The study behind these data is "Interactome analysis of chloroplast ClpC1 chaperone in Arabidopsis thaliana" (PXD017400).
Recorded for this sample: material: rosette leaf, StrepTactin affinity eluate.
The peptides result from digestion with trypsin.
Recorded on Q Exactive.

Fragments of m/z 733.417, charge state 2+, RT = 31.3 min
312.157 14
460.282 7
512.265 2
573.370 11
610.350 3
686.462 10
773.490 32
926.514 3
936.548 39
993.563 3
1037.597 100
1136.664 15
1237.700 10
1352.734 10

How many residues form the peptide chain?
It contains 13 residues.

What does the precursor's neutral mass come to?
First m/z − 1.00728, then × 2: 1464.819 Da.

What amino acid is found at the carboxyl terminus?
That is arginine (R).

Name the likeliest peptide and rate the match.
LDTVTYSLLALTR (99%)

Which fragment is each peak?
y4 (460.282) | y5 (573.370) | y6 (686.462) | y7 (773.490) | y8 (936.548) | y9 (1037.597) | y10 (1136.664) | y11 (1237.700) | y12 (1352.734) | y11-H2O^2 (610.350) | b3-H2O (312.157) | b5-H2O (512.265)

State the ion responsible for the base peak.
The m/z 1037.597 peak is y9, meaning the last 9 residues (TYSLLALTR), charge 1+.

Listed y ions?
y4, y5, y6, y7, y8, y9, y10, y11 and y12.

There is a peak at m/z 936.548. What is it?
Assignment for m/z 936.548: y8, i.e. the last 8 residues (YSLLALTR), charge 1+.